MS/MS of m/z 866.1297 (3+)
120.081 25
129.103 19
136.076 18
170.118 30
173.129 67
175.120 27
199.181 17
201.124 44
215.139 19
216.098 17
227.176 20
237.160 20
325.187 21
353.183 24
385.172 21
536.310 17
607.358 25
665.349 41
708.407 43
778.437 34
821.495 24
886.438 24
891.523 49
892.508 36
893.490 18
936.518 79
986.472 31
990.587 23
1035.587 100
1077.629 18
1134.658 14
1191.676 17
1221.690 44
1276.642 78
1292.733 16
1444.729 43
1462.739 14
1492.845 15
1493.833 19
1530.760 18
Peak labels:
y1	175.120
y5	607.358
y6	708.407
y7	821.495
y8	936.518
y9	1035.587
y10	1134.658
y11	1221.690
b2	215.139
b12	1276.642
b14	1462.739
y17-H2O^2	893.490
b14-H2O	1444.729
int PTAD	385.172
imm F	120.081
Ranking:
1. LTGM(ox)AFRVPTADVSVVDLTFIATR	90%
Precursor error: -2.2 ppm
Bond coverage: 10 of 23
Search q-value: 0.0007
Measured neutral mass: 2595.367 Da

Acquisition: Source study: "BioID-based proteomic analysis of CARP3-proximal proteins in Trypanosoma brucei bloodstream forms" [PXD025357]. The specimen is from Trypanosoma brucei. BioID streptavidin enrichment; short SDS-PAGE single band, reduction, alkylation, in-gel trypsin digest; nanoLC C18 108 min gradient on Q Exactive, positive mode, top-12 data-dependent HCD. Recorded for this sample: material: cells; time: bloodstream form. Proteins were proteolysed with trypsin. Acquisition instrument: Q Exactive. Peaks come from MaxQuant's processed lists, in which most multiply charged fragments are given as 1+.